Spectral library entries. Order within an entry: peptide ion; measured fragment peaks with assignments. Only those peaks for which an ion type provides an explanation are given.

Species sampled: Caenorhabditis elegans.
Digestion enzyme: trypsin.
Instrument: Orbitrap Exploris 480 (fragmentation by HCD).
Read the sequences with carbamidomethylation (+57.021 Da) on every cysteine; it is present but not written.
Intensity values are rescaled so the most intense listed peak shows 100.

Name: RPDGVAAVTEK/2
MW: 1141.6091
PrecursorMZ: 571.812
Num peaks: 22
129.1013 100 y1-H2O
130.0860 42 y1-NH3
147.1117 92 y1
254.1588 31 b2
258.1438 31 y2-H2O
276.1537 40 y2
334.1770 26 b7 2+
369.1854 45 b3
377.2011 59 y3
425.2298 20 b9-H2O 2+
476.2660 14 y4
562.8008 49 precursor-H2O 2+
563.3008 51 precursor-NH3 2+
596.3132 22 b6
667.3470 66 b7
738.4233 28 a8
766.4109 62 b8
774.4301 25 y8
849.4520 26 b9-H2O
867.4573 40 b9
889.4630 13 y9
996.5070 59 b10
Certainty: 99%

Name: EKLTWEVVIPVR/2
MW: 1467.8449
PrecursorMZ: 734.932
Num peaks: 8
240.1335 63 b2-H2O
258.1431 31 b2
371.2336 61 b3
682.4532 25 y6
811.4998 56 y7
997.5779 71 y8
1098.6272 100 b9
1211.7192 46 y10
Certainty: 99%

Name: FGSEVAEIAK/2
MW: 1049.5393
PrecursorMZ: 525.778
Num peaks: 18
120.0802 100 immonium F
129.1013 15 y1-H2O
130.0860 18 y1-NH3
145.0603 5 internal GS
147.1123 10 y1
177.1015 12 a2
199.0696 4 internal SE-H2O
205.0957 23 b2
217.0808 9 internal SE
218.1482 18 y2
292.1266 4 b3
331.2322 5 y3
531.3107 18 y5
630.3818 16 y6
759.4195 6 y7
846.4517 21 y8
885.4691 7 y9-H2O
903.4732 31 y9
Certainty: 99%